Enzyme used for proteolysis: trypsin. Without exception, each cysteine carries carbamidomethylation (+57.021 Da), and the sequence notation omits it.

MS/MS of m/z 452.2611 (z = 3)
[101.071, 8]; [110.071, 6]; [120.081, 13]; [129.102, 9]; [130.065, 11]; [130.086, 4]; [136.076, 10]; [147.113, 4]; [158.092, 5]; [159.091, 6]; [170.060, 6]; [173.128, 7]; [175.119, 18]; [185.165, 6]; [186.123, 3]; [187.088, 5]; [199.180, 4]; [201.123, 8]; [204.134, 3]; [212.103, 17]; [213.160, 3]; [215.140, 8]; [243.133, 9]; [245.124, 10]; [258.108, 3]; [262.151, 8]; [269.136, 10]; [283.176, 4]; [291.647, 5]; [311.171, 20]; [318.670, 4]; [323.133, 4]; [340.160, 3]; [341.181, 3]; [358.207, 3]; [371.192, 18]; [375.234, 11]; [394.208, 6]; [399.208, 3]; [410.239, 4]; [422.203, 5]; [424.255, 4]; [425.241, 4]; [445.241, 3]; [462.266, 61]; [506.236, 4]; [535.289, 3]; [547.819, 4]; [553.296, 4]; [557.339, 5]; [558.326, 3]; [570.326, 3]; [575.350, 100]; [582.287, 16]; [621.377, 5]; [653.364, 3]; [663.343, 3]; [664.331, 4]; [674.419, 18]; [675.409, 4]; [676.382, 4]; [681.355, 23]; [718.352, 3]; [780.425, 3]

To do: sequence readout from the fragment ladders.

With m/z 452.2611 and charge 3+, the precursor has a neutral mass of 1353.761 Da.

y series, C-terminal end first, starting from the mass of water plus a proton (19.018):
y1 175.119: +156.101 = R
y2 262.151: +87.032 = S
y3 375.234: +113.083 = L/I
y4 462.266: +87.032 = S
y5 575.350: +113.084 = L/I
y6 674.419: +99.069 = V
From the last y ion up to MH+: 680.35 = a gap of unknown composition

b series read N-terminus first; origin at a proton (1.007):
b2 243.133: +242.126 = tentatively E + L/I, or K + N, order unknown
b3 371.192: +128.059 = Q
b5 582.287: +211.095 = tentatively N + P, order unknown
b6 681.355: +99.068 = V
b7 780.425: +99.070 = V

Partial sequence: [242.126]Q[211.095]VVLSLSR. L = Leu or Ile.

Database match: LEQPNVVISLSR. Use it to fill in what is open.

242.126 = LE (calculated 242.127)
211.095 = PN (calculated 211.096)
Total: 1353.762 Da calculated, 1353.761 Da from the precursor.

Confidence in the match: 99%
Fragment annotation: 175.119 y1, 262.151 y2, 375.234 y3, 462.266 y4, 575.350 y5, 674.419 y6, 243.133 b2, 371.192 b3, 582.287 b5, 681.355 b6, 780.425 b7, 158.092 y1-NH3, 245.124 y2-NH3, 358.207 y3-NH3, 445.241 y4-NH3, 557.339 y5-H2O, 558.326 y5-NH3, 547.819 y10-H2O++, 663.343 b6-H2O, 664.331 b6-NH3, 215.140 a2, 653.364 a6, 173.128 int. IS-CO, 185.165 int. VI-CO, 201.123 int. IS, 212.103 int. PN, 213.160 int. VI, 258.108 int. EQ, 311.171 int. PNV, 340.160 int. QPN, 410.239 int. PNVV, 101.071 imm Q